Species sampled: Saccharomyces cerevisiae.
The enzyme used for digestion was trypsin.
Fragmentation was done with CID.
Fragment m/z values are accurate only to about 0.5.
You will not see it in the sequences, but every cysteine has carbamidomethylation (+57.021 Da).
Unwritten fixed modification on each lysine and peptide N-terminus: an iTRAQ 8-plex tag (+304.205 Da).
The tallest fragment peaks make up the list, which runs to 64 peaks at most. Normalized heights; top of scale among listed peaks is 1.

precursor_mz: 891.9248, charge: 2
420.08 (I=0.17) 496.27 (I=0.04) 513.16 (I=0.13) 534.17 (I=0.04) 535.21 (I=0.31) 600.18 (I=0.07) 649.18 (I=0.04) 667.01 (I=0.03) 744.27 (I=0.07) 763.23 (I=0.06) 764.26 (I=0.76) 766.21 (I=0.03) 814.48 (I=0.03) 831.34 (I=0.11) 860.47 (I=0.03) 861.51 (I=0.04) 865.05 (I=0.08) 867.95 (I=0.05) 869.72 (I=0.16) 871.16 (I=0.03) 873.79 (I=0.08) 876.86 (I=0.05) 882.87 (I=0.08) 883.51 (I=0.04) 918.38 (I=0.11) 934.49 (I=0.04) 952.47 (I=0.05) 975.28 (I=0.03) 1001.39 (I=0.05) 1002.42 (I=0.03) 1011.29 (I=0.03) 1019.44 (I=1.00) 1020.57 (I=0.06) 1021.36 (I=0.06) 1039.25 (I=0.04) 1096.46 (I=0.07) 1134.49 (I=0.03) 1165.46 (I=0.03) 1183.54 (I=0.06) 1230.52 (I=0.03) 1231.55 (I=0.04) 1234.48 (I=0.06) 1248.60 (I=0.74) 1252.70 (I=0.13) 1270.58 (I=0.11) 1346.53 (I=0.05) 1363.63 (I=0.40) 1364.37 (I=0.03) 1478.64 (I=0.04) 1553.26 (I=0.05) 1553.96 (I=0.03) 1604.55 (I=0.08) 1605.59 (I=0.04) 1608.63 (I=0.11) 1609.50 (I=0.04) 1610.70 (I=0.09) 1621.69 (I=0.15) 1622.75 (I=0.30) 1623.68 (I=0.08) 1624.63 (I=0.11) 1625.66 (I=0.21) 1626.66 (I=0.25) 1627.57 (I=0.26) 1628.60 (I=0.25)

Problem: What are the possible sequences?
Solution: DDNDTSSGSSPLQR (very high)

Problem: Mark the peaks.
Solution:
b1: 420.08
y4-NH3: 496.27
y4: 513.16
b2: 535.21
y5: 600.18
b3: 649.18
y7: 744.27
b4: 764.26
y8: 831.34
b5: 865.05
precursor-H2O++: 882.87
y9: 918.38
b6-H2O: 934.49
b6: 952.47
y10-H2O: 1001.39
a7: 1011.29
y10: 1019.44
y10 13C: 1020.57
b7-H2O: 1021.36
b7: 1039.25
b8: 1096.46
y11: 1134.49
b9-H2O: 1165.46
b9: 1183.54
y12-H2O: 1230.52
y12-NH3: 1231.55
y12: 1248.60
b10: 1270.58
y13-NH3: 1346.53
y13: 1363.63
b13: 1608.63
b13 13C: 1609.50

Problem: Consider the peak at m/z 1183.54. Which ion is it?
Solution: It is b9 at m/z 1183.54: the first 9 residues (DDNDTSSGS), charge 1+.

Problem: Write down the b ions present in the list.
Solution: b1, b2, b3, b4, b5, b6, b7, b8, b9, b10 and b13.